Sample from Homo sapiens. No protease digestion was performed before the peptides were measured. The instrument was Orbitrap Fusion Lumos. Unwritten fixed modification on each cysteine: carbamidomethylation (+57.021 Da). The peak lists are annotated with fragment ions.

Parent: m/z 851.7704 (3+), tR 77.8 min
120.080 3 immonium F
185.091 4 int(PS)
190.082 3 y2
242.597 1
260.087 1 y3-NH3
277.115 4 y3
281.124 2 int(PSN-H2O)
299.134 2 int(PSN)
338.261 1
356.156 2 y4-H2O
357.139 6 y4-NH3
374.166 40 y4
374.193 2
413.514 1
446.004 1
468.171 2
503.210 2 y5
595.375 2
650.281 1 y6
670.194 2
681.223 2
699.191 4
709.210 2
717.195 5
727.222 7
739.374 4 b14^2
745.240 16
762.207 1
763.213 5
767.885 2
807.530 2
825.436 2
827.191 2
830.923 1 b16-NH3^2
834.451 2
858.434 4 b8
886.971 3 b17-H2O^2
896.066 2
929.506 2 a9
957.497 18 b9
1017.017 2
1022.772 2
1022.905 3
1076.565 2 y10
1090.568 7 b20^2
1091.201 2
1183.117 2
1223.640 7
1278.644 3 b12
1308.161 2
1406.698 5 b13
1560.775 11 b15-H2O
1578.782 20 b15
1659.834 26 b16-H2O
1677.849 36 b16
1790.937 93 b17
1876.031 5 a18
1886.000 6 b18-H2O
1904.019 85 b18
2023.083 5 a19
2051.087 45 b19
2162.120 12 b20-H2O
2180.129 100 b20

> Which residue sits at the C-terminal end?
G = glycine.

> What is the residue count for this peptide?
24 amino acid residues.

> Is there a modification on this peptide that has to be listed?
No, none.

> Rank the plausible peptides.
1. EDRGITSVVPSHQATVLLFEPSNG: 0.99

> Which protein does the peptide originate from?
Ketimine reductase mu-crystallin (CRYM, Q14894), residues 81 to 104.

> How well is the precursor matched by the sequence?
Calculated m/z 851.7696 implies an error of +0.9 ppm.

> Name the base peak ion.
The signal at m/z 2180.129 is annotated b20: the first 20 residues (EDRGITSVVPSHQATVLLFE), charge 1+.

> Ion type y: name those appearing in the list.
y2, y3, y4, y5, y6 and y10.